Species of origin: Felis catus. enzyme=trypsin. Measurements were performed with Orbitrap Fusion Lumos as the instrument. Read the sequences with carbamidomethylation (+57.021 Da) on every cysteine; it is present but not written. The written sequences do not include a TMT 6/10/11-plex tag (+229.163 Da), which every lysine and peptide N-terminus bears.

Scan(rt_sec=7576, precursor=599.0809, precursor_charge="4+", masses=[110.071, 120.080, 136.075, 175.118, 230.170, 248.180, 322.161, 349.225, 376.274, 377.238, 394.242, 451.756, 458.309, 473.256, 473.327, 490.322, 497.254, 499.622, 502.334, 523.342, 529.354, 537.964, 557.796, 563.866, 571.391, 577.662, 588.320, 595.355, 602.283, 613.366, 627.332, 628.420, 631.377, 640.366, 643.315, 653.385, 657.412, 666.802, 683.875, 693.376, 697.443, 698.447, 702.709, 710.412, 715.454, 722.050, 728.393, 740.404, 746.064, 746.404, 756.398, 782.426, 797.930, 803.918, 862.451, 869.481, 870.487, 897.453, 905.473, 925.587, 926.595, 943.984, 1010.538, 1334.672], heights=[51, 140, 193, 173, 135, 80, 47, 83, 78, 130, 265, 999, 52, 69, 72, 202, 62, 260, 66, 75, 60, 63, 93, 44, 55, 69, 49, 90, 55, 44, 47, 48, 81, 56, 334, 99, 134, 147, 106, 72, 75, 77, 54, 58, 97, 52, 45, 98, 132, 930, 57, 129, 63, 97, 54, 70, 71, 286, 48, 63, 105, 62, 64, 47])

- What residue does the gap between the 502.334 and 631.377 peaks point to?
  Between the peaks lies a gap of 129.043, matching glutamate (E), for which the residue mass is 129.043.

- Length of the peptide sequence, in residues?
  It contains 17 residues.

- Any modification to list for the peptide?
  No reportable modification.

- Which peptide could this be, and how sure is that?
  #1 FIYEDLIRPDDRETLLR: firm, 99%

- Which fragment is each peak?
  175.118 [y1 +R], 502.334 [y4 +TLL], 631.377 [y5 +E], 394.242 [y6^2+ +R], 451.756 [y7^2+ +D], 557.796 [y9^2+ +PD], 499.622 [y12^3+ +LIR], 537.964 [y13^3+ +D], 377.238 [b1 +F], 490.322 [b2 +I], 653.385 [b3 +Y], 782.426 [b4 +E], 897.453 [b5 +D], 1010.538 [b6 +L], 640.366 [b8^2+ +IR], 746.404 [b10^2+ +PD], 803.918 [b11^2+ +D], 588.320 [b12^3+ +R], 702.709 [b15^3+ +ETL], 740.404 [b16^3+ +L], 613.366 [y5-18], 627.332 [y10-17^2+], 683.875 [y11-17^2+], 797.930 [y13-17^2+], 862.451 [y14-17^2+], 943.984 [y15-17^2+], 120.080 [F immonium], 136.075 [Y immonium], 230.170 [cleaved tag]

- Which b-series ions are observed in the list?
  b1, b2, b3, b4, b5, b6, b8, b10, b11, b12, b15 and b16.

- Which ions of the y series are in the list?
  y1, y4, y5, y6, y7, y9, y12 and y13.